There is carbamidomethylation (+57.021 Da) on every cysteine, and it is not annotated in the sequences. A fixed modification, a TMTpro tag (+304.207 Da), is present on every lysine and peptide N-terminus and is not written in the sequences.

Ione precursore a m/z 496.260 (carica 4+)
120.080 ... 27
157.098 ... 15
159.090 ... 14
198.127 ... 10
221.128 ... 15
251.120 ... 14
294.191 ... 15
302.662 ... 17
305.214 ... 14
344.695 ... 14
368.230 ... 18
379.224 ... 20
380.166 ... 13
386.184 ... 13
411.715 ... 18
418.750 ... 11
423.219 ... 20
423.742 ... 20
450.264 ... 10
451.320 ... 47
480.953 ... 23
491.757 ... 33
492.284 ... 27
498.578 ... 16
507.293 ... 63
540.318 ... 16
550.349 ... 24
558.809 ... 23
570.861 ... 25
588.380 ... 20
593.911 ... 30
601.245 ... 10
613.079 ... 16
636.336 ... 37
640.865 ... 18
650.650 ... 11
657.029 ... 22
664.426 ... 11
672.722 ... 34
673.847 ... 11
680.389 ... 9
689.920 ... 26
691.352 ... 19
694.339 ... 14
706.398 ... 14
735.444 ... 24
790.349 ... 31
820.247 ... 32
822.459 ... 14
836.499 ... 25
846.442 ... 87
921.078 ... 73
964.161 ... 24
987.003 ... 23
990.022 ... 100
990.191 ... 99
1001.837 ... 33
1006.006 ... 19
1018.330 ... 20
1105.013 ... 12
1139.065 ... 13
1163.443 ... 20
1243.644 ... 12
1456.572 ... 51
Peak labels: 451.320 y1 +K; 588.380 y2 +H; 735.444 y3 +F; 368.230 y3++; 836.499 y4 +T; 418.750 y4++; 492.284 y5++ +F; 673.847 y8++ +TMM; 507.293 b2 +AM; 636.336 b3 +E; 491.757 prec-H2O++++; 380.166 int. MFT; 386.184 int. TFH; 120.080 imm F; 305.214 intact tag
Ranked matches: {"AMETMMFTFHK": "firm"}
Modified residues: only the fixed ones | Chemical formula: C77[13C]14H142N16[15N]4O22S3 | Calculated monoisotopic mass: 1981.0121 Da | Matched intensity: 24% | Protein match: Protein S100-A10 (S100A10, P60903) | Protein positions: 8-18 | Termini: one end was not made by the enzyme | Order not shown by the fragments: A1-M2, T4-M6

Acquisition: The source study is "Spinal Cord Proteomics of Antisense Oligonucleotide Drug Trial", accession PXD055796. The sample under study is from Homo sapiens. Cleaved with trypsin. Peptides were fragmented with HCD and the spectra were recorded on Orbitrap Astral.